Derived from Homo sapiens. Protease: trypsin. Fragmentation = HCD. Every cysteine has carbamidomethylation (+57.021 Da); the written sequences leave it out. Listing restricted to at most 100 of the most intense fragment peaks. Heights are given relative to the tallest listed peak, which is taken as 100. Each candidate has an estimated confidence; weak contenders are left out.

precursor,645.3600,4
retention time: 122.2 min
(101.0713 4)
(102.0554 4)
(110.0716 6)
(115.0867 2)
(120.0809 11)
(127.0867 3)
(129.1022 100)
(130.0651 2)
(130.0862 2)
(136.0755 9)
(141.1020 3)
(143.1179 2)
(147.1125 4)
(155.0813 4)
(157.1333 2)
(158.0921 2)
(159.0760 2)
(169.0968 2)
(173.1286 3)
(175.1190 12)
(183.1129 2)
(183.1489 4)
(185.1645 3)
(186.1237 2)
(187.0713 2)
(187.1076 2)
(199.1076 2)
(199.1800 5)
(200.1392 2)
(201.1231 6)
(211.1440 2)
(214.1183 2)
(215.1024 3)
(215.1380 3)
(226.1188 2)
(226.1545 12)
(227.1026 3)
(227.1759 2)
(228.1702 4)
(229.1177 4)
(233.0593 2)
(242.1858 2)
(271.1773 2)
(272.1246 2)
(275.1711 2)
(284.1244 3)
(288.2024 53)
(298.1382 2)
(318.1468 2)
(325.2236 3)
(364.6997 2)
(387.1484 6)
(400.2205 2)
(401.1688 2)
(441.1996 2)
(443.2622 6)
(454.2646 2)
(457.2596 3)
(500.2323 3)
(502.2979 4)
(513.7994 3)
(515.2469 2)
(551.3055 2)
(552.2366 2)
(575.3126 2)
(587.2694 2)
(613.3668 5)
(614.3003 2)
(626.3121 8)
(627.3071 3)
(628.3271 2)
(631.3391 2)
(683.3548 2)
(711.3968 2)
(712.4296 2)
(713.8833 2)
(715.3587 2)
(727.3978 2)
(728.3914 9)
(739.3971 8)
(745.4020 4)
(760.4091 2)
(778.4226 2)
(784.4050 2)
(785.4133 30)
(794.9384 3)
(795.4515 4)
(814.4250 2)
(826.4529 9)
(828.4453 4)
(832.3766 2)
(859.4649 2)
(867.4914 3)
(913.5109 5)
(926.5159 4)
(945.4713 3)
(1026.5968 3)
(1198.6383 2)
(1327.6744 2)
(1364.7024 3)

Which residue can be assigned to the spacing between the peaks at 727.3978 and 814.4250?
They sit 87.0272 apart, and that matches serine (S) (residue mass 87.0320).

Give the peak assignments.
immonium E: 102.0554
y1-NH3: 158.0921
y1: 175.1190
b2-NH3: 211.1440
b2: 228.1702
y2-NH3: 271.1773
int(GDV): 272.1246
int(GPE): 284.1244
y2: 288.2024
int(PKV): 325.2236
y6++: 364.6997
int(GDVD): 387.1484
b4: 400.2205
int(VEGD): 401.1688
int(PEVD): 441.1996
int(PKVE): 454.2646
y8++: 457.2596
y4: 502.2979
y9++: 513.7994
y15+++: 551.3055
int(PKVEGD): 626.3121
y5: 631.3391
y13++: 713.8833
b7: 727.3978
y6: 728.3914
y7: 785.4133
b8: 814.4250
y15++: 826.4529
y8: 913.5109
y17++: 926.5159
y9: 1026.5968
y11: 1198.6383
y12: 1327.6744

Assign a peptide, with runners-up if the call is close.
VKGDVDISLPKVEGDLKGPEVDIR - almost certain

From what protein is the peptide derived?
Neuroblast differentiation-associated protein AHNAK (AHNAK, Q09666), residues 2977 to 3000.

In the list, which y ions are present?
y1, y2, y4, y5, y6, y7, y8, y9, y11, y12, y13, y15 and y17.